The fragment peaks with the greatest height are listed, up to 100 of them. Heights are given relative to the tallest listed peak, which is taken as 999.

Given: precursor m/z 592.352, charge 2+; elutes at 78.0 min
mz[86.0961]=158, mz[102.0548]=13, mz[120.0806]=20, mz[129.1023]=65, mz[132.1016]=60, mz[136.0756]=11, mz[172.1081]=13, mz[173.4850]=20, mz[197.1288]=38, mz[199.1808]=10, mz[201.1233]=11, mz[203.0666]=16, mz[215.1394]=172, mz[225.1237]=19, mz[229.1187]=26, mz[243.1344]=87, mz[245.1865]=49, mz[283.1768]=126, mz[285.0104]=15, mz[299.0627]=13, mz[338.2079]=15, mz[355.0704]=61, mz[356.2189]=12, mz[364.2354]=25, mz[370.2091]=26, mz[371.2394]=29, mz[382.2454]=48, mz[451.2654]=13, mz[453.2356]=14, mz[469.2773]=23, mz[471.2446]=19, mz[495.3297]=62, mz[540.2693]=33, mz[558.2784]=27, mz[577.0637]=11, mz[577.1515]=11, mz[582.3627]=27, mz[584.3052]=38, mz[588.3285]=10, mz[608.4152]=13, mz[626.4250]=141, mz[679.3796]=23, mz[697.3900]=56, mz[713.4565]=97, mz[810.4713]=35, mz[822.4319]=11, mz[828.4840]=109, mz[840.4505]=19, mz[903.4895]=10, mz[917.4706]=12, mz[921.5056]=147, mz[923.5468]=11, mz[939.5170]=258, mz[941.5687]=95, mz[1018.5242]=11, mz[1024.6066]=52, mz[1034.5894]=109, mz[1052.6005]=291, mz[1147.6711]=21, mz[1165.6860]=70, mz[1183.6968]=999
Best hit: ELLDSPGKVLL 0.99
Chemical formula: C54H94N12O17
Monoisotopic mass: 1182.6860 Da
Intensity explained: 83%
Bond coverage: 7 of 10
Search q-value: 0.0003
Protein: Bifunctional phosphoribosylaminoimidazole carboxylase/phosphoribosylaminoimidazole succinocarboxamide synthetase (PAICS, P22234)
Taxon: Homo sapiens
Neutral mass: 1182.689 Da
Residues whose order the peaks leave open: E1-L2, P6-K8
Annotated peaks: Imm-L/I = 86.0961, a1 = 102.0548, y1 = 132.1016, int LD-CO = 201.1233, int DS = 203.0666, a2 = 215.1394, b2-H2O = 225.1237, int LD = 229.1187, b2 = 243.1344, y2 = 245.1865, int PGK = 283.1768, b3-H2O = 338.2079, b3 = 356.2189, int SPGK = 370.2091, int PGKV = 382.2454, b4-H2O = 453.2356, b4 = 471.2446, int PGKVL = 495.3297, b5-H2O = 540.2693, b5 = 558.2784, y6 = 626.4250, y7 = 713.4565, y8-H2O = 810.4713, b8-H2O = 822.4319, y8 = 828.4840, b8 = 840.4505, b9-H2O = 921.5056, b9 = 939.5170, y9 = 941.5687, a10 = 1024.6066, b10-H2O = 1034.5894, b10 = 1052.6005, p = 1183.6968

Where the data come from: The sample under study is from Homo sapiens. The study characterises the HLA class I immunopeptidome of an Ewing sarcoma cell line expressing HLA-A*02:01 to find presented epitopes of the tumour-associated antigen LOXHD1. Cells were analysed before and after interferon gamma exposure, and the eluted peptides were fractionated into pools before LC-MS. Sample details: run type: fraction series; strain: SK-N-MC expressing HLA-A*02:01; material: cells; health: Ewing sarcoma; treatment: untreated; extract: HLA class I peptides (bb7.2 immunoprecipitation); fraction: 7. Measurement was carried out with no protease digestion. Instrument: Orbitrap Fusion.